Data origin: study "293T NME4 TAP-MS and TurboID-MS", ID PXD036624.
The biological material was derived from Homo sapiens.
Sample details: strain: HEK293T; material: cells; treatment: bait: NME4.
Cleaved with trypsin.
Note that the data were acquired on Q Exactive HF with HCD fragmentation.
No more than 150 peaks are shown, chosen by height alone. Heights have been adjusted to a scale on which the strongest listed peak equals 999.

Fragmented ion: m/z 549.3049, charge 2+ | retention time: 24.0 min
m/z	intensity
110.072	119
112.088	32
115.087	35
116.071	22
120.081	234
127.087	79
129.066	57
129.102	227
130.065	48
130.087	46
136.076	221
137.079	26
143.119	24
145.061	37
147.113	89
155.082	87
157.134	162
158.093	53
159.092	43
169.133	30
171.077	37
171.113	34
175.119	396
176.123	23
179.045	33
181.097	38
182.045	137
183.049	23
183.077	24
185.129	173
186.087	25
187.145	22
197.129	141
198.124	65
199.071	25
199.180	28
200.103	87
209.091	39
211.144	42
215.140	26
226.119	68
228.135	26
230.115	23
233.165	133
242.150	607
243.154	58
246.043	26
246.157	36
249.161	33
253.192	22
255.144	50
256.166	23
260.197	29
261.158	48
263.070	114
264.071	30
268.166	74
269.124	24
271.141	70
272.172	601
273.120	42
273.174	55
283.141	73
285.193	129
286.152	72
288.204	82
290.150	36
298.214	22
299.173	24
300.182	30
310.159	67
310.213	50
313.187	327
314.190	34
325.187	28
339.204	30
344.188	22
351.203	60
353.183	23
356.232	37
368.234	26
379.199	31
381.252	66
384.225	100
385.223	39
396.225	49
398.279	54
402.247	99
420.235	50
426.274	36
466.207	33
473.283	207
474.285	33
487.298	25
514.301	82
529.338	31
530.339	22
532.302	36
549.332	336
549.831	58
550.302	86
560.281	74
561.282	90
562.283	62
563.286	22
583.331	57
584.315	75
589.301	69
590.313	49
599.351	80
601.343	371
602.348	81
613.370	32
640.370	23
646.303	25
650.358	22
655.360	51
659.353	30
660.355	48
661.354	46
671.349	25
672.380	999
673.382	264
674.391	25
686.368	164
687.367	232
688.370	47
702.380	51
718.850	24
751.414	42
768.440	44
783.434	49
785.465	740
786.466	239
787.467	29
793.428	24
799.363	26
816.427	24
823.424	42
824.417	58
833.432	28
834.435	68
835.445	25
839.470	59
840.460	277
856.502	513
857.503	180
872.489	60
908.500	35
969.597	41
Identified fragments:
175.12  y1+ +R
272.17  y2+ +P
589.30  y5+ +TTD
702.38  y6+ +L
872.49  y8+ +GL
155.08  b1+ +[+26.0157]-Q
226.12  b2+ +A
283.14  b3+ +G
396.23  b4+ +L
158.09  y1-NH3+
209.09  b2-NH3+
379.20  b4-NH3+
127.09  a1+
198.12  a2+
255.14  a3+
112.09  imm R-NH3
176.12  y1+ isotope
273.17  y2+ isotope
Assignment: [+26.0157]-QAGLLTTDPR (90%)
Modified residues: an acetaldehyde adduct on the N-terminus; Calculated monoisotopic mass: 1096.5877 Da; Mass error: +6.9 ppm; Matched intensity: 14%; Bonds covered: 7 of 9; From protein: Small ribosomal subunit protein uS9m (MRPS9, P82933); Protein positions: 366-375; Order not shown by the fragments: T6-D8